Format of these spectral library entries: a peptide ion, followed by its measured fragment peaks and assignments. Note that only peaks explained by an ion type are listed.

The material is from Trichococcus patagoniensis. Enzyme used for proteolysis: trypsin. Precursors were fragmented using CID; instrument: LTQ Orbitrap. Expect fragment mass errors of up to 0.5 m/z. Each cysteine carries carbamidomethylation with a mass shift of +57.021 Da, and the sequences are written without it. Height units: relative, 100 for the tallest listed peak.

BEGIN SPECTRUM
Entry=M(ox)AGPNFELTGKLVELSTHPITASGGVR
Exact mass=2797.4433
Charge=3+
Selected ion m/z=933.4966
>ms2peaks
857.4  74 y9+
858.3  32 y9+ 13C
860.9  100 y25+++
962.0  37 y19++
1018.6  30 y20++
1083.1  28 y21++
1262.6  31 y24++
1290.8  28 y25++
END SPECTRUM
Confidence: 0.99

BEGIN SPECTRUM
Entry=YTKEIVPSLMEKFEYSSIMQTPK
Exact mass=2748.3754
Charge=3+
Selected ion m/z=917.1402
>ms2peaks
522.4  9 b4+
717.3  16 y6+ or b6-NH3+
730.1  10 y12++
734.2  32 b6+
735.2  20 b6+ 13C
783.9  8 b13++
804.5  13 y7+
829.6  84 y21+++
848.5  20 b14++
891.3  12 y8+
973.6  16 b16++
1008.7  86 y17++
1054.5  44 y9+
1055.5  19 y9+ 13C
1139.2  14 b19++
1179.5  100 y20++
1203.4  26 b20++
1254.0  15 b21++
END SPECTRUM
Confidence: 0.99